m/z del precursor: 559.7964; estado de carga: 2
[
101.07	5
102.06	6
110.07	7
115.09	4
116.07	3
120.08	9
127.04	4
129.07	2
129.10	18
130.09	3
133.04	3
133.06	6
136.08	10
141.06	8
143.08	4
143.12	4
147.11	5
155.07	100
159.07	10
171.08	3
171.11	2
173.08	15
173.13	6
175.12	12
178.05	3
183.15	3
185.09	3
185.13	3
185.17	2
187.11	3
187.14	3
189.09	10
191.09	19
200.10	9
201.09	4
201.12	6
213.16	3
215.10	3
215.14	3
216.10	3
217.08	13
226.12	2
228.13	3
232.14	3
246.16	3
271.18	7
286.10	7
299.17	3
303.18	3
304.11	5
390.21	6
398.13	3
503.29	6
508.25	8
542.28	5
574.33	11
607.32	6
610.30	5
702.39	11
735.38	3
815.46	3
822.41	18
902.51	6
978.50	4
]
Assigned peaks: 101.07 (imm Q), 102.06 (imm E), 175.12 (y1), 189.09 (a2), 216.10 (internal-SAG), 217.08 (b2), 232.14 (y2), 286.10 (b3-H2O), 303.18 (y3), 304.11 (b3), 390.21 (y4), 503.29 (y5), 574.33 (y6), 702.39 (y7), 902.51 (y9)
Best candidate: SESLQALSAGR
Reliability: near certain
Modified residues: none
Chemical formula: C45H79N15O18
Calculated monoisotopic mass: 1117.5728 Da
Precursor error: +4.9 ppm
Bonds covered: 9 of 10
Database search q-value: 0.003
Measured neutral mass: 1117.578 Da
Residues whose order the peaks leave open: S1-E2

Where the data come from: Digested with trypsin. MS instrument: Q Exactive | fragmentation: HCD.